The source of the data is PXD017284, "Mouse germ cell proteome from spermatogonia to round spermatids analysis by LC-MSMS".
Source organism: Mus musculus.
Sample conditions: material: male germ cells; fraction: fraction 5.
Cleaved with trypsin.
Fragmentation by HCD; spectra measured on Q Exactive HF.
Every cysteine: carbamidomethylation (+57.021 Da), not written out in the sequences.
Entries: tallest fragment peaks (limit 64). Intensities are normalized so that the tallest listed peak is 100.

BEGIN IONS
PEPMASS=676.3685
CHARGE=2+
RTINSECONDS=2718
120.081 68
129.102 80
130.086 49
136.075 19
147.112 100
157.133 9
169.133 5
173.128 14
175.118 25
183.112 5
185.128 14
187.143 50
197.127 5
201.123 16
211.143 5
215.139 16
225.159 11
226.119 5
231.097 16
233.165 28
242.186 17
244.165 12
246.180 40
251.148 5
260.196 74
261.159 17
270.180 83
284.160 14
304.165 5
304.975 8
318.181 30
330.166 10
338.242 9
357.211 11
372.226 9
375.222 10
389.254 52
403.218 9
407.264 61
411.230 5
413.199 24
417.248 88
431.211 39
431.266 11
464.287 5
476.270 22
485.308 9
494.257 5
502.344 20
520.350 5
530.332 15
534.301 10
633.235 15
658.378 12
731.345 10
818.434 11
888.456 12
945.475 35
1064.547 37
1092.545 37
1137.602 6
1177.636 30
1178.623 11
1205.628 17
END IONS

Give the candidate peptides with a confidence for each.
TIYRPGAEGFLK (confidence 99%)

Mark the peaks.
147.112 = y1, 129.102 = y1-H2O, 260.196 = y2, 120.081 = immonium F, 407.264 = y3, 389.254 = y3-H2O, 187.143 = a2, 130.086 = y1-NH3, 1064.547 = a10, 1092.545 = b10, 945.475 = b9, 1177.636 = a11, 318.181 = internal GFL, 136.075 = immonium Y, 242.186 = y2-H2O, 1205.628 = b11, 215.139 = b2, 888.456 = b8, 818.434 = y8, 534.301 = b4, 1137.602 = y10, 197.127 = b2-H2O, 226.119 = internal PGA, 464.287 = y4

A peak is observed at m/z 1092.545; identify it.
The m/z 1092.545 peak is b10, meaning the first 10 residues (TIYRPGAEGF), charge 1+.